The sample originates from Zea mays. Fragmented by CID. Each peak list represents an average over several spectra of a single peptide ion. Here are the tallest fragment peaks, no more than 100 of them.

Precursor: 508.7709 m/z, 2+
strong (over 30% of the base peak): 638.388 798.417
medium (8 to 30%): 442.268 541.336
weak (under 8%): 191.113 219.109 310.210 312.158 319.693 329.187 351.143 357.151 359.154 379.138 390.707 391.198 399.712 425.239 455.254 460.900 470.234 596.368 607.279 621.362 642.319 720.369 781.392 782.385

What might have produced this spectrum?
AFC(+57.02)PVLGPR [99%]

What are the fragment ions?
mz,ion
191.113,a2
219.109,b2
310.210,int(PVL)
312.158,y3-17
319.693,y6^2
329.187,y3
351.143,a3
357.151,int(C(+57.02)PV)
379.138,b3
391.198,y7-17^2
399.712,y7^2
425.239,y4-17
442.268,y4
470.234,int(C(+57.02)PVL)
541.336,y5
621.362,y6-17
638.388,y6
781.392,y7-17
798.417,y7

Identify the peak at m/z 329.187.
m/z 329.187 = y3; the last 3 residues (GPR), charge 1+.